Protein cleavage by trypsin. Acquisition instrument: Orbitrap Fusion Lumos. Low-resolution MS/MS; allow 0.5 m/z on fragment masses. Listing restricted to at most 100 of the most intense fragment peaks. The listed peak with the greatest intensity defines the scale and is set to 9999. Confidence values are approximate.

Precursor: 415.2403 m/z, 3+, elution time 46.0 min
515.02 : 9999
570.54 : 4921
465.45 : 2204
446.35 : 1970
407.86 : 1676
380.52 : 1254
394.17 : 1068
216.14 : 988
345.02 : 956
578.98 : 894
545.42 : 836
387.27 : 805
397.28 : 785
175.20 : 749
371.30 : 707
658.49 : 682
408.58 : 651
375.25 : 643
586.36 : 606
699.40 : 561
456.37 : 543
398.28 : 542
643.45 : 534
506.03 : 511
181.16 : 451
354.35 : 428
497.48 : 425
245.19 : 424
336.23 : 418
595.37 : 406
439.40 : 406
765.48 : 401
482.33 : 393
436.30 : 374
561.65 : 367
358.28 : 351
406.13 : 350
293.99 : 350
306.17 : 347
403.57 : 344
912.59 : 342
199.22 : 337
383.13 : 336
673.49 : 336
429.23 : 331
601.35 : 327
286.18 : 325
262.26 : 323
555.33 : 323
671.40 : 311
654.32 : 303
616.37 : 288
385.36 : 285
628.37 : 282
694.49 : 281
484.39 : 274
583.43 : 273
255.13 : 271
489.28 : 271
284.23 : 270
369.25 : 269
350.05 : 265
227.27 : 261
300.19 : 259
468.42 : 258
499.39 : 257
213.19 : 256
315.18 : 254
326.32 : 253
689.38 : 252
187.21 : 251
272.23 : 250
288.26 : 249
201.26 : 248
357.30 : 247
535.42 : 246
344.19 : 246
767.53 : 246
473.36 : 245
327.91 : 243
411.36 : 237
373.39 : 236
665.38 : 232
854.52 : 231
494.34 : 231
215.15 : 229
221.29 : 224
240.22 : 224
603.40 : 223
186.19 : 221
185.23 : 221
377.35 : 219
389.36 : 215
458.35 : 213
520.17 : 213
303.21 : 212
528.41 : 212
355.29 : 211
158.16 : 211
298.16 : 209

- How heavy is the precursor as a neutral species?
  The m/z less the proton mass (1.00728), all multiplied by 3, is 1242.699 Da.

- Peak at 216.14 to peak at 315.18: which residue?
  Measured gap 99.04 versus residue mass 99.07: a match to valine (V).

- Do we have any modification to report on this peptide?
  No, none.

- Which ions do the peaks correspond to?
  175.20: y1 +R
262.26: y2 +S
375.25: y3 +L
446.35: y4 +A
545.42: y5 +V
658.49: y6 +I
407.86: y7²⁺ +R
465.45: y8²⁺ +D
515.02: y9²⁺ +V
578.98: y10²⁺ +Q
216.14: b2 +SQ
315.18: b3 +V
586.36: b5 +DR
699.40: b6 +I

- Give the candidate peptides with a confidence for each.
  SQVDRIVALSR, probability 99%

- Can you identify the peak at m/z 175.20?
  The identity of the m/z 175.20 peak is y1: the last residue (R), charge 1+.

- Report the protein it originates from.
  Isochorismatase domain-containing protein 2 (ISOC2, A0A6J0U8V5), residues 139 to 149.

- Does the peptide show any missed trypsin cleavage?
  Missed cleavages: 1; C-terminal to R5.

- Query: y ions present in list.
  y1, y2, y3, y4, y5, y6, y7, y8, y9 and y10.